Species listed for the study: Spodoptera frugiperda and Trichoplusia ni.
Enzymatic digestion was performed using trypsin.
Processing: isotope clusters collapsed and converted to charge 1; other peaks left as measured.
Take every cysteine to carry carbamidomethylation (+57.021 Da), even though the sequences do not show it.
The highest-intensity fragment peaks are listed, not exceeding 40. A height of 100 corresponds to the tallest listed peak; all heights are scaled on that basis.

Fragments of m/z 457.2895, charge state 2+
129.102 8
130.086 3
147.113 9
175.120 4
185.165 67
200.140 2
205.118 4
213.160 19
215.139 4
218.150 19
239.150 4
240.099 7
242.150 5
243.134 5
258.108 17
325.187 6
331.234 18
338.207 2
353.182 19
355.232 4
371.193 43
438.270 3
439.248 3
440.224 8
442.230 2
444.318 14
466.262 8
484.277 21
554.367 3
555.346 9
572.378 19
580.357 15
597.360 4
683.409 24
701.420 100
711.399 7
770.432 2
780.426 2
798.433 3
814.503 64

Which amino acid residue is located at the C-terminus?
Lysine (K).

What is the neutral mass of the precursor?
That works out to 912.564 Da: (m/z − 1.00728) × 2.

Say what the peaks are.
y1: 147.11
y2: 218.15
y3: 331.23
y4: 444.32
y5: 572.38
y6: 701.42
y7: 814.50
b2: 213.16
y1-H2O: 129.10
y1-NH3: 130.09
y2-H2O: 200.14
y5-NH3: 555.35
y6-H2O: 683.41
a2: 185.17
int LE-CO: 215.14
int EQ-H2O: 240.10
int QL: 242.15
int LE: 243.13
int EQ: 258.11
int LEQ-H2O: 353.18
int QLI: 355.23
int LEQ: 371.19
int LEQL: 484.28

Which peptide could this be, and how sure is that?
* VLEQLIAK (confidence 99%)